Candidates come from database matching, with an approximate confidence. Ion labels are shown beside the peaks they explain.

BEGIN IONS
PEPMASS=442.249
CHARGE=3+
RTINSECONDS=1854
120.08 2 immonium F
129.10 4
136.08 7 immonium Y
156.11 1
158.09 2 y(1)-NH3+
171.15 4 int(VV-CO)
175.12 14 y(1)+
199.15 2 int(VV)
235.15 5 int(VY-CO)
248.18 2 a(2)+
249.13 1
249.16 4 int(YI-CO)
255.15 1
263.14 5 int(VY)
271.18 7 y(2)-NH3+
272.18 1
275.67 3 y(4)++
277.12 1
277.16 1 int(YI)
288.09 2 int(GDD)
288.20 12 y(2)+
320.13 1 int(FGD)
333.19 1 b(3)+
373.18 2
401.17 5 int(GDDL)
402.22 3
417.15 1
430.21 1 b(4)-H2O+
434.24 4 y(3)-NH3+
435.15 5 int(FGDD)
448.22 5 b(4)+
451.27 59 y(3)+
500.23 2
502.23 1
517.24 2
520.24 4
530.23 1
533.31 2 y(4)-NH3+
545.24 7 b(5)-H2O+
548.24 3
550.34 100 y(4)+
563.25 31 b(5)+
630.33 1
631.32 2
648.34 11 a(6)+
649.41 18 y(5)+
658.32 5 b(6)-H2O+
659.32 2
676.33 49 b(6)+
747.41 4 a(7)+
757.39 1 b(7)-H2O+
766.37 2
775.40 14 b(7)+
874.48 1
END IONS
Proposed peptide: KFGDDLVVYIR
Conf.: 0.99
Modified residues: none
Molecular formula: C62H97N15O17
Bonds covered: 8 of 10
Protein: Probable transcription termination protein NusA (nusA, Q6LXI5)
Organism: Methanococcus maripaludis
Observed mass: 1323.725 Da
Residues the ladder does not order: K1-G3

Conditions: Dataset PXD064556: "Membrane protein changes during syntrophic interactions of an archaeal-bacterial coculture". The study's record names Nitratidesulfovibrio vulgaris str. Hildenborough and Methanococcus maripaludis S2. Conditions of this sample: material: whole cells; medium: CCMA medium, anaerobic, 37 °C; time: stationary phase. Protease for the digest: trypsin. The peptide ions were fragmented by HCD; the mass spectrometer was Orbitrap Exploris 480.